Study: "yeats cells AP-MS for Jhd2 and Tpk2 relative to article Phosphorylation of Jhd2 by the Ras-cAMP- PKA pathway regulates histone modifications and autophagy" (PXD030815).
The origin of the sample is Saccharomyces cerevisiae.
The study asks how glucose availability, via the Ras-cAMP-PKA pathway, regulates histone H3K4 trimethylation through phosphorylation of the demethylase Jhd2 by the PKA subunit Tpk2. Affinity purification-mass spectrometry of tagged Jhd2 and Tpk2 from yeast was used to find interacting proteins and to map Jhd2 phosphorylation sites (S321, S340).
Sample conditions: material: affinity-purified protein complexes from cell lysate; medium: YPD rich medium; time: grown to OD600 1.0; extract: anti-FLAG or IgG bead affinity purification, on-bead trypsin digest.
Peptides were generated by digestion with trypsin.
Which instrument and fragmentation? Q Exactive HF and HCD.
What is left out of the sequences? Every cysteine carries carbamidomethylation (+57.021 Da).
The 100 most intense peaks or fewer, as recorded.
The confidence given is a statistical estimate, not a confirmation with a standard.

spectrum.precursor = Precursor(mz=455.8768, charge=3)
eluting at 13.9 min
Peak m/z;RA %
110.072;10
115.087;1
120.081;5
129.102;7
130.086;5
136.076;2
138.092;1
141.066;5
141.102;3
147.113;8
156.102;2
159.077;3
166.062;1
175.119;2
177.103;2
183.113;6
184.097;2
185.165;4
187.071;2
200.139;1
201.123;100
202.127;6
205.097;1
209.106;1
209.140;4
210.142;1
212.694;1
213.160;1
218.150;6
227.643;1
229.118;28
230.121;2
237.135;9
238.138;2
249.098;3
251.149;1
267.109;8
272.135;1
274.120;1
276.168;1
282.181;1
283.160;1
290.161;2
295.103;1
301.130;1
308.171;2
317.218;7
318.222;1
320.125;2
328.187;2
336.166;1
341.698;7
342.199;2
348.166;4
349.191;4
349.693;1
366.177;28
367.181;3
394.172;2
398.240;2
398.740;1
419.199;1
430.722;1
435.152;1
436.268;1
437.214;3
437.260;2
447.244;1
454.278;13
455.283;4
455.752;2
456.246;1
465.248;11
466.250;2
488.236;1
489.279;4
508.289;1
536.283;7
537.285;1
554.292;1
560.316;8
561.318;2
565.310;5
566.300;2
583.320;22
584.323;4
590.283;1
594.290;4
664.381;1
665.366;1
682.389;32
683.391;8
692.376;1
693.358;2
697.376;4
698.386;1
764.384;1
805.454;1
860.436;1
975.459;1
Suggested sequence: ADGFDYHASINR
Confidence: probable, 90%
Elemental formula: C59H84N18O20
Calculated monoisotopic mass: 1364.6109 Da
Precursor error: -1.7 ppm
Matched intensity: 11%
Cleavages seen: 7 of 11
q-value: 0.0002
From protein: Ribosome-associated complex subunit SSZ1 (SSZ1, P38788)
Protein's organism: Saccharomyces cerevisiae
Neutral mass: 1364.609 Da
Termini: one end was not made by the enzyme
Order taken from the database: A1-D2, G3-F4, S9-N11
Assignments: 110.072 is H immonium; 120.081 is F immonium; 136.076 is Y immonium; 159.077 is a2; 175.119 is y1; 187.071 is b2; 272.135 is y2-NH3; 349.191 is y6++; 349.693 is y6++ 13C; 430.722 is y7++; 488.236 is y8++; 489.279 is y4; 560.316 is y5; 561.318 is y5 13C; 590.283 is y10++; 697.376 is y6; 860.436 is y7; 975.459 is y8